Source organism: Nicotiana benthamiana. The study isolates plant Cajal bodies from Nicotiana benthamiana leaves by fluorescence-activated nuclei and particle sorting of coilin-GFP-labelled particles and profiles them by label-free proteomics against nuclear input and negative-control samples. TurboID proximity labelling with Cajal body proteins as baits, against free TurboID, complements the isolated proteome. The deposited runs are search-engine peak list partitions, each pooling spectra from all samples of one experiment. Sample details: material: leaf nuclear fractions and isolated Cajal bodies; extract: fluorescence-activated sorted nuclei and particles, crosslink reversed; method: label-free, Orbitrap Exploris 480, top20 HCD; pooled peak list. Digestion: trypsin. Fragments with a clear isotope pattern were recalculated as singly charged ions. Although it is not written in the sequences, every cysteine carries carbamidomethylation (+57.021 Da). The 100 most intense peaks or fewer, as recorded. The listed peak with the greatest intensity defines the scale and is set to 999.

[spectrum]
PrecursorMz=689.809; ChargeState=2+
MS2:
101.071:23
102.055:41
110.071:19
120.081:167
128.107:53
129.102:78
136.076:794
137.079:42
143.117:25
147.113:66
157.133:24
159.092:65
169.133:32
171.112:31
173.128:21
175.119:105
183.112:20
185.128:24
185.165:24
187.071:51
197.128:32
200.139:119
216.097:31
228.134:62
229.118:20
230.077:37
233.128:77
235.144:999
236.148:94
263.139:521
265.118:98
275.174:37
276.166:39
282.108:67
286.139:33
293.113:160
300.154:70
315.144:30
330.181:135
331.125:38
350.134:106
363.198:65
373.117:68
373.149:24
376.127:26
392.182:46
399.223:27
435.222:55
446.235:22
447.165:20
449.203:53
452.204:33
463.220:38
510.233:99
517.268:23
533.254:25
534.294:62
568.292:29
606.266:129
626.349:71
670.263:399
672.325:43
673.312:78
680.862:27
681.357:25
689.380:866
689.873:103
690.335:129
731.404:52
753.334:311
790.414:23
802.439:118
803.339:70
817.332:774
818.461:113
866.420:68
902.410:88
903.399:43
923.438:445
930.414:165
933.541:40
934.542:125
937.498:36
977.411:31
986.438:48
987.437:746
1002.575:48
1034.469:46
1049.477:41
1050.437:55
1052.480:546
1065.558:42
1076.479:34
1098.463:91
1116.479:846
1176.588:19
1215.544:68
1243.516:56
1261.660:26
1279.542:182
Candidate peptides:
- VYEGLFCM[Oxidation]STR [0.99]
PTMs: oxidation on M8
Chemical formula: C59H91N15O19S2
Monoisotopic mass: 1377.6057 Da
Share of listed intensity explained: 68%
Backbone bonds with an ion: 10 of 10
Order not fixed by the main ion series: none
Peak labels: 175.119 = y1 | 276.166 = y2 | 363.198 = y3 | 510.233 = y4 | 670.263 = y5 | 817.332 = y6 | 930.414 = y7 | 987.437 = y8 | 1116.479 = y9 | 1279.542 = y10 | 263.139 = b2 | 392.182 = b3 | 449.203 = b4 | 446.235 = y4-CH4SO | 606.266 = y5-CH4SO | 753.334 = y6-CH4SO | 866.420 = y7-CH4SO | 923.438 = y8-CH4SO | 1052.480 = y9-CH4SO | 1098.463 = y9-H2O | 1215.544 = y10-CH4SO | 235.144 = a2 | 143.117 = int. GL-CO | 171.112 = int. GL | 187.071 = int. EG | 265.118 = int. YE-CO | 293.113 = int. YE | 300.154 = int. EGL | 350.134 = int. YEG | 463.220 = int. YEGL | 102.055 = imm. E | 120.081 = imm. F | 136.076 = imm. Y | 137.079 = imm. Y M+1 | 236.148 = a2 M+1